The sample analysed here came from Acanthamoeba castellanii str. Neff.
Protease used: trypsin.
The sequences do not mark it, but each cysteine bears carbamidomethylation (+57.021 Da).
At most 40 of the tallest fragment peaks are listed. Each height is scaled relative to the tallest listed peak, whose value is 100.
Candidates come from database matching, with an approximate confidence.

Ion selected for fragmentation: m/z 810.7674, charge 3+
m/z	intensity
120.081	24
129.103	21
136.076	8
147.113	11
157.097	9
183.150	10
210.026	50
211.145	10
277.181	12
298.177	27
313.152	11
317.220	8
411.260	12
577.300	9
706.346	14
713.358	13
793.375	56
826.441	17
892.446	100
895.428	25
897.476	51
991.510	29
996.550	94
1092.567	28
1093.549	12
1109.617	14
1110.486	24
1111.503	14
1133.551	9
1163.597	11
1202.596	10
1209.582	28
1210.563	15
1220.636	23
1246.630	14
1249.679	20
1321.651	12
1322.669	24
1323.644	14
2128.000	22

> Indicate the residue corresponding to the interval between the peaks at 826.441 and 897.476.
The gap amounts to 71.035; the matching residue is alanine (A) at residue mass 71.037.

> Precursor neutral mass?
It is 2429.280 Da, since (m/z − 1.00728) × 3 gives that value.

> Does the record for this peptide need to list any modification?
None to report.

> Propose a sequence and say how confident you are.
KNNLQDIAVLTGATVVSEEMGLK
Probability correct: 99%

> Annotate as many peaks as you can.
147.113 → y1
317.220 → y3
577.300 → y5
706.346 → y6
793.375 → y7
892.446 → y8
991.510 → y9
1092.567 → y10
1163.597 → y11
1220.636 → y12
1321.651 → y13
713.358 → b6
826.441 → b7
897.476 → b8
996.550 → b9
1109.617 → b10
129.103 → y1-18
1202.596 → y12-18
1249.679 → b12-18

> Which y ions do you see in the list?
y1, y3, y5, y6, y7, y8, y9, y10, y11, y12 and y13.

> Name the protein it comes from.
Chaperonin GroL, putative (ACA1_128510, L8GUV2), residues 313 to 335.

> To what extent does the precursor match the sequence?
Error -1.3 ppm vs. calculated m/z 810.7685.